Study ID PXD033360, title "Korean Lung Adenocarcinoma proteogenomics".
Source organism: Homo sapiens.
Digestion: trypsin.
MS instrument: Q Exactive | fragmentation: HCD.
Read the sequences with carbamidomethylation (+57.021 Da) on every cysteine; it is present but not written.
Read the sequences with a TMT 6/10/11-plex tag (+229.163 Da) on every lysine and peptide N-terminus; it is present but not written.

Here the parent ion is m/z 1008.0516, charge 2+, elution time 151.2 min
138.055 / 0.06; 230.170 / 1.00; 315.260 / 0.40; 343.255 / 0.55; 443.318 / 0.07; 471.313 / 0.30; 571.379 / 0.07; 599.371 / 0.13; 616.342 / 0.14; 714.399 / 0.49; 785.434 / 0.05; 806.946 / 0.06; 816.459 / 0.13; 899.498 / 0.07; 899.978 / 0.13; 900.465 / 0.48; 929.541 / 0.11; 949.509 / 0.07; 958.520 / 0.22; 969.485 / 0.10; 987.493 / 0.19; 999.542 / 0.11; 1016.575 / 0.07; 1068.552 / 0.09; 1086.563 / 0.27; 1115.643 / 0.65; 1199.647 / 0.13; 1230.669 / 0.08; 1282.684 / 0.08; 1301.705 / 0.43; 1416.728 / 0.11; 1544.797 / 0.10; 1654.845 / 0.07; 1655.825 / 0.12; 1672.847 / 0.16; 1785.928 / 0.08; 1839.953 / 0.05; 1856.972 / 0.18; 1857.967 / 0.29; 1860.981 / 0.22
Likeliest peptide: IQQDADSVITVGRGEVV
Est. probability: 99%
Not ruled out: n/a
Molecular formula: C83[13C]4H148N23[15N]O30 | Calculated monoisotopic mass: 2014.0898 Da | Mass error: -0.6 ppm | Cleavages seen: 13 of 16 | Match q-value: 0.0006 | Source protein: Golgi resident protein GCP60 (ACBD3, Q9H3P7) | Species: Homo sapiens | Termini: one end was not made by the enzyme | Stretches of unproven order: T10-V11, G12-R13, G14-E15
Fragment assignments: intact tag 230.17, y11 1115.64, b1 343.26, b4 714.40, b6 900.47, y13 1301.71, a1 315.26, b2 471.31, b8 1086.56, b7 987.49, y16 1672.85, y6 616.34, b9 1199.65, b15++ 899.98, y8 816.46, b3 599.37, y16-NH3 1655.83, y9 929.54, parent-NH3++ 999.54, y14 1416.73, b7-H2O 969.49, y15 1544.80, b8-H2O 1068.55, y12 1230.67, b10-H2O 1282.68, a3 571.38, a2 443.32, b16++ 949.51, y16-H2O 1654.85, b13++ 806.95, b5 785.43